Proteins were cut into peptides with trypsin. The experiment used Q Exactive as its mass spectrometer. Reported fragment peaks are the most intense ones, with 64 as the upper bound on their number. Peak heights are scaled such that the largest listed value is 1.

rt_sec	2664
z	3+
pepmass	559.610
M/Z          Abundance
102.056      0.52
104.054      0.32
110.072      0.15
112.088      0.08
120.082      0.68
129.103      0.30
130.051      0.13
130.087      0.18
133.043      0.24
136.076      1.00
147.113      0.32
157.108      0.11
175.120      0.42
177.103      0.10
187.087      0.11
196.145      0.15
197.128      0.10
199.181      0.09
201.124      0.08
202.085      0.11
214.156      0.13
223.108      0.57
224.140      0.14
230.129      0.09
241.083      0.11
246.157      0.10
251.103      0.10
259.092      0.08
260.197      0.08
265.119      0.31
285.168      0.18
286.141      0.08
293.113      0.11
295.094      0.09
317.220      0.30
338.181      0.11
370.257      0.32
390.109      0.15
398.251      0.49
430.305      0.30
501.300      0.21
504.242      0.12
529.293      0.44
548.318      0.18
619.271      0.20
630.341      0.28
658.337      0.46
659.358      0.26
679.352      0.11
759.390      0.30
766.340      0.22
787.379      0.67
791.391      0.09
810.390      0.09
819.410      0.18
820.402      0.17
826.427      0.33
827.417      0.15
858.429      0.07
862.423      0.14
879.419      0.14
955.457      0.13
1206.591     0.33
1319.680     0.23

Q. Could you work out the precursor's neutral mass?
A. Result 1675.808 Da; calc: (m/z − 1.00728) × 3.

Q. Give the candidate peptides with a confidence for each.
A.
1. RQIMEEAC[Carbamidomethyl]NDLGLK: high, 99%

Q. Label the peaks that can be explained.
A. [(102.06, "imm(E)"), (104.05, "imm(M)"), (112.09, "imm(R-17)"), (129.10, "y1-18"), (130.09, "y1-17"), (133.04, "imm(C(cam))"), (147.11, "y1"), (260.20, "y2"), (285.17, "b2"), (286.14, "int. DLG"), (317.22, "y3"), (370.26, "a3"), (390.11, "int. C[Carbamidomethyl]ND"), (398.25, "b3"), (430.31, "y4"), (501.30, "a4"), (529.29, "b4"), (630.34, "a5"), (658.34, "b5"), (759.39, "a6"), (787.38, "b6"), (819.41, "y7")]

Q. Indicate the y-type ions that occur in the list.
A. y1, y2, y3, y4 and y7.

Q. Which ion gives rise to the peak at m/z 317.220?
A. For m/z 317.220, the assignment is y3: the last 3 residues (GLK), charge 1+.

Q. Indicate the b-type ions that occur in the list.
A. b2, b3, b4, b5 and b6.